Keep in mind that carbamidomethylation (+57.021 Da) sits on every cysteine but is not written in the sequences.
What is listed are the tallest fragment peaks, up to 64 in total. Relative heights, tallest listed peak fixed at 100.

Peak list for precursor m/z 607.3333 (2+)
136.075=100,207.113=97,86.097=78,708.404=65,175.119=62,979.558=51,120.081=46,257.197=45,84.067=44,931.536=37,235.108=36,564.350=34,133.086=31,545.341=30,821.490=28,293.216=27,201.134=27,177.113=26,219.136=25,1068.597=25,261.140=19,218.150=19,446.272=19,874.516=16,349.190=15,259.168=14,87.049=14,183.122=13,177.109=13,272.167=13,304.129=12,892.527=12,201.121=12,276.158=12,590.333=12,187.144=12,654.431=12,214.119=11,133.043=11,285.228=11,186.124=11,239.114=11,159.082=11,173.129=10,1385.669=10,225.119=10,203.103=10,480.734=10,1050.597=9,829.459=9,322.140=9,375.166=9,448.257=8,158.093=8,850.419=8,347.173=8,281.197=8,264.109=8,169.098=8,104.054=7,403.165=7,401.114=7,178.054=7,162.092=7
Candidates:
1. YASALYVTAVR (very high)
PTMs: none
Elemental formula: C56H88N14O16
Explained intensity: 46%
Cleavages seen: 8 of 10
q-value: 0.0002
Peak labels: imm L/I 86.097 | imm Y 136.075 | y1-17 158.093 | y1 175.119 | a2 207.113 | b2 235.108 | b3-18 304.129 | b3 322.140 | b4-18 375.166 | y4 446.272 | y5 545.341 | y6 708.404 | y7 821.490 | y8-18 874.516 | y8 892.527 | y9 979.558 | y10 1050.597

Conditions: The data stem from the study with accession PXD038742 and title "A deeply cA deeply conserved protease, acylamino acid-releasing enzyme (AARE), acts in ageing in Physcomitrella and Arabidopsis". Recorded for this sample: organism: Physcomitrella patens. Peptides were produced with trypsin as the protease. Analysis was carried out on Q Exactive.